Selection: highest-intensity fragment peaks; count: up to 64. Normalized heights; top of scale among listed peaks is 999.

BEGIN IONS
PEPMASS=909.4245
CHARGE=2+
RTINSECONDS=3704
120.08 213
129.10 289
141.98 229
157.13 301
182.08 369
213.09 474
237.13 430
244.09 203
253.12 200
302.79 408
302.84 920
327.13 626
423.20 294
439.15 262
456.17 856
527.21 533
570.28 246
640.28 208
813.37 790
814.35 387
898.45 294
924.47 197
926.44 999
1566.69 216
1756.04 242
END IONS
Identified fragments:
ion	m/z
int. PDNE	456.17
b7	813.37
int. PDN	327.13
int. PDNEA	527.21
b2	237.13
y1	182.08
b4	423.20
F immonium	120.08
y2	253.12
Putative peptide: VHADFWGIPDNEALAY - highly likely
Mods: none; Chemical formula: C85H116N20O25; Theoretical neutral mass: 1816.8420 Da; Mass error: -4.2 ppm; Cleavages seen: 5 of 15; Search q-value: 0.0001; Measured neutral mass: 1816.834 Da; Termini: one end was not made by the enzyme; Stretches of unproven order: V1-H2, A3-D4, F5-G7, I8-L14

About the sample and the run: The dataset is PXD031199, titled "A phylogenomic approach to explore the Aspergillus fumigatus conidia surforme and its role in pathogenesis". Experimental condition: material: conidial surface peptides (trypsin shaving); medium: potato dextrose agar. Digested with trypsin. These spectra were measured on Q Exactive HF.